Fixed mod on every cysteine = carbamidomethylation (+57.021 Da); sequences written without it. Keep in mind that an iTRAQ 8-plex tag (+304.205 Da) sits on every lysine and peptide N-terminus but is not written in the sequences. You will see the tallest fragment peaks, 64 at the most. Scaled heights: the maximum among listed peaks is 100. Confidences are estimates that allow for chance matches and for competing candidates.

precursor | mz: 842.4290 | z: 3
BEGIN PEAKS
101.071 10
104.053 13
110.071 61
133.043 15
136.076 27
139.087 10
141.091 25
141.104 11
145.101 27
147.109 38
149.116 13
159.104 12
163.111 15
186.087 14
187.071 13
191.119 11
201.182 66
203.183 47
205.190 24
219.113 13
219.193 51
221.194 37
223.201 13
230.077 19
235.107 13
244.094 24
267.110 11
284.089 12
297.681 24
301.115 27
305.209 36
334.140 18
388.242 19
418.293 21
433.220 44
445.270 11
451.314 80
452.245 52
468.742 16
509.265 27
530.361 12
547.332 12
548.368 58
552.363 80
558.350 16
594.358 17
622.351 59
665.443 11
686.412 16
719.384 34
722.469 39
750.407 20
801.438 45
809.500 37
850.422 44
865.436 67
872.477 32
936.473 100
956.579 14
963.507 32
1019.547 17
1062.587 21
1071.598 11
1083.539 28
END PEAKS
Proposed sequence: M(+15.99)GIQDAFADNADFSGLTK (prob. 99%)
Modified residues: oxidation on M1
Chemical formula: C96[13C]14H173N27[15N]2O36S
Theoretical neutral mass: 2524.2729 Da
Error: -3.1 ppm
Matched intensity: 47%
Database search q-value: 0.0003
Protein match: Thyroxine-binding globulin (SERPINA7, A0A452EC15)
Taxon: Capra hircus
Assignments: 451.314 is y1 | 552.363 is y2 | 665.443 is y3 | 722.469 is y4 | 809.500 is y5 | 1071.598 is y7 | 452.245 is b1 | 509.265 is b2 | 622.351 is b3 | 750.407 is b4 | 865.436 is b5 | 936.473 is b6 | 1083.539 is b7 | 445.270 is b2-CH4SO | 558.350 is b3-CH4SO | 686.412 is b4-CH4SO | 801.438 is b5-CH4SO | 872.477 is b6-CH4SO | 1019.547 is b7-CH4SO | 594.358 is a3 | 301.115 is int ADN | 334.140 is int DAF | 101.071 is immonium Q | 104.053 is immonium M | 305.209 is whole tag

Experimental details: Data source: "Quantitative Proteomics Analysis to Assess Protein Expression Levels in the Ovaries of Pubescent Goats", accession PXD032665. Sample organism: Capra hircus. Recorded for this sample: strain: Anhui white goat; material: ovary; itraq mix: prepubertal and pubertal ovaries. Proteins were cut into peptides with trypsin. Measurements were performed with Q Exactive HF as the instrument.